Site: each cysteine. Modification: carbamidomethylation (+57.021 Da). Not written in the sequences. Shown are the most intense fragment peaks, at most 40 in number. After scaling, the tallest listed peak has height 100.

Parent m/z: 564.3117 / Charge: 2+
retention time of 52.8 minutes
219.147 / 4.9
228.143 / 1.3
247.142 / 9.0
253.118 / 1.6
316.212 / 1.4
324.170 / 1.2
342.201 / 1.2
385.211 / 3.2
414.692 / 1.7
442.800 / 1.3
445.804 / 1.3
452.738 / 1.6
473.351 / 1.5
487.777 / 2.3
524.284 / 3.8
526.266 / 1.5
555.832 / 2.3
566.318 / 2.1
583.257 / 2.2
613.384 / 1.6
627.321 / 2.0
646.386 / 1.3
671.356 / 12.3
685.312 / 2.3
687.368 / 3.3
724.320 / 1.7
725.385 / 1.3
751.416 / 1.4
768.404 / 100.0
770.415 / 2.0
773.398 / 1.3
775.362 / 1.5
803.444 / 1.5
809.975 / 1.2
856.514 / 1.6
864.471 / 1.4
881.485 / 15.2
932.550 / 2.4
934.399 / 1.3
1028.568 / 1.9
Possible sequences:
#1 VFLPFFTTR - probable, 90%
Chemical formula: C57H82N12O12
Mass error: -7.7 ppm
Cleavages seen: 6 of 8
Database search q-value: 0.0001
Order not shown by the fragments: T7-R9
Fragment assignments:
y4	524.28
y5 +F	671.36
y6 +P	768.40
y7 +L	881.49
y8 +F	1028.57
b2 +VF	247.14
b6	751.42
y7-NH3	864.47
a2	219.15

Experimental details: The sample originates from Flavobacterium johnsoniae. Enzyme used for proteolysis: trypsin. Instrument | timsTOF Pro.